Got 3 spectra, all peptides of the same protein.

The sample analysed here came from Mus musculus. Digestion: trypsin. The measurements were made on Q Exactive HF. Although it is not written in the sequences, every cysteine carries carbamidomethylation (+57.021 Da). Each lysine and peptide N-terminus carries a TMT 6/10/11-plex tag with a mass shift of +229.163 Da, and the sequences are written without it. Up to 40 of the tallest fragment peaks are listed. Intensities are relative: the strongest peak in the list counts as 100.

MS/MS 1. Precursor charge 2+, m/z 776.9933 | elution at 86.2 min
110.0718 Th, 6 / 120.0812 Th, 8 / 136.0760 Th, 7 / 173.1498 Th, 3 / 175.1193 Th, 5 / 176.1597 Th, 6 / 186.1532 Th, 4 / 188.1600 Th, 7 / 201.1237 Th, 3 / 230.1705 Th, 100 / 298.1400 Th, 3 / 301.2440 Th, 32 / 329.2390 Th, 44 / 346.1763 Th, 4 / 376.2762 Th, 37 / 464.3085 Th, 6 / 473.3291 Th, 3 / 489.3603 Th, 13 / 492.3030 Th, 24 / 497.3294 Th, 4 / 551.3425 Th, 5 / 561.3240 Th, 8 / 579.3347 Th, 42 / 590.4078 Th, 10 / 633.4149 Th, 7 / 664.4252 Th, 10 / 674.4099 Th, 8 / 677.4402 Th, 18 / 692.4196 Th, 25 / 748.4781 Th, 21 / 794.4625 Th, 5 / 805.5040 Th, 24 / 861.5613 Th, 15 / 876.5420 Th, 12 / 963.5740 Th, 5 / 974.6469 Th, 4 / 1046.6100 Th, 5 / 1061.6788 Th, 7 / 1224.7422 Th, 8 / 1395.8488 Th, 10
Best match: VYSILASTLK 99%
Annotated peaks: 376.2762 y1, 489.3603 y2, 590.4078 y3, 677.4402 y4, 748.4781 y5, 861.5613 y6, 974.6469 y7, 1061.6788 y8, 1224.7422 y9, 329.2390 b1, 492.3030 b2, 579.3347 b3, 692.4196 b4, 805.5040 b5, 876.5420 b6, 963.5740 b7, 561.3240 b3-H2O, 674.4099 b4-H2O, 1046.6100 b8-H2O, 301.2440 a1, 464.3085 a2, 551.3425 a3, 664.4252 a4, 201.1237 int(SI), 136.0760 imm. Y, 230.1705 cleaved tag

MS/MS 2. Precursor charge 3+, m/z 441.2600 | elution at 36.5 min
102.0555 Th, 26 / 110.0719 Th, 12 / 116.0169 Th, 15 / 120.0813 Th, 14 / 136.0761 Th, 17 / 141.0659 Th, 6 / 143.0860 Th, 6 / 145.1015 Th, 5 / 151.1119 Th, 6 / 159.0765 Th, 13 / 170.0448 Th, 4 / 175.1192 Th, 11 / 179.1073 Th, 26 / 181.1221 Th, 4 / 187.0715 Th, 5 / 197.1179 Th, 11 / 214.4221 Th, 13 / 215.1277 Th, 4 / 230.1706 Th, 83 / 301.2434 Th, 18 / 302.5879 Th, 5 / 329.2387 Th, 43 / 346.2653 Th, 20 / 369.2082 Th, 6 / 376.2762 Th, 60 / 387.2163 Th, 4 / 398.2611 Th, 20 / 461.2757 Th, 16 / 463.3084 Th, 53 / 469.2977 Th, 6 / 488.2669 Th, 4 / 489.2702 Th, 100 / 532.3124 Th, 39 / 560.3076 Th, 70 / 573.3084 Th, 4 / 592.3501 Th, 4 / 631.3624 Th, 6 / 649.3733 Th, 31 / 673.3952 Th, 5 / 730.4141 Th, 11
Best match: VCALGESK 99%
Annotated peaks: 376.2762 y1, 463.3084 y2, 592.3501 y3, 649.3733 y4, 329.2387 b1, 489.2702 b2, 560.3076 b3, 673.3952 b4, 730.4141 b5, 631.3624 y4-H2O, 301.2434 a1, 461.2757 a2, 532.3124 a3, 159.0765 int(GE-CO), 187.0715 int(GE), 102.0555 imm. E, 230.1706 cleaved tag

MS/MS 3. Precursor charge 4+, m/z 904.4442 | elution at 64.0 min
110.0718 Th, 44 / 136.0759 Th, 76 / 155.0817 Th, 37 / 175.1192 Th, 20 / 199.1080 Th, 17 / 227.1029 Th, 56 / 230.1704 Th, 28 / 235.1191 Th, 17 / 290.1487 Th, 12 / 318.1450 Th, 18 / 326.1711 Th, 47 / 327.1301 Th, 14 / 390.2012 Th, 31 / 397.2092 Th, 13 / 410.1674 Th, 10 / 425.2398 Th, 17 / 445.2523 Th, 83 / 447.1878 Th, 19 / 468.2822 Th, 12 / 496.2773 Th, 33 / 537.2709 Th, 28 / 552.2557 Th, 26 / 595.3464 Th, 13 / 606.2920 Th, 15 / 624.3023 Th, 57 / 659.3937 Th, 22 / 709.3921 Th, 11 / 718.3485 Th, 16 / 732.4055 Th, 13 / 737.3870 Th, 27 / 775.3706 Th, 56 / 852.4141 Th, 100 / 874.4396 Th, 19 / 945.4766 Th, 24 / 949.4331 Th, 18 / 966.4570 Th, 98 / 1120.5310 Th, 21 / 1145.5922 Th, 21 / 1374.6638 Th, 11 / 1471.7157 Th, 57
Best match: CFSIDNPGYEPEVVAVHPGGDTVAVGGTDGNVR 99%
Annotated peaks: 175.1192 y1, 445.2523 y4, 718.3485 y7, 775.3706 y8, 874.4396 y9, 945.4766 y10, 1145.5922 y12, 1374.6638 y15, 1471.7157 y16, 390.2012 b1, 537.2709 b2, 624.3023 b3, 737.3870 b4, 852.4141 b5, 966.4570 b6, 1120.5310 b8, 606.2920 b3-H2O, 949.4331 b6-NH3, 709.3921 a4, 155.0817 int(PG), 199.1080 int(EP-CO), 227.1029 int(EP), 235.1191 int(HP), 318.1450 int(PGY), 326.1711 int(PEV), 327.1301 int(DNP), 425.2398 int(PEVV), 447.1878 int(PGYE), 496.2773 int(PEVVA), 595.3464 int(PEVVAV), 110.0718 imm. H, 136.0759 imm. Y, 230.1704 cleaved tag

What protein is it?
WD repeat-containing protein 1 (Wdr1, O88342).

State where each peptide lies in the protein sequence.
VCALGESK (224-231), CFSIDNPGYEPEVVAVHPGGDTVAVGGTDGNVR (438-470), VYSILASTLK (471-480).

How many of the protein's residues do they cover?
Residue count: 51 covered of 606 total (8%).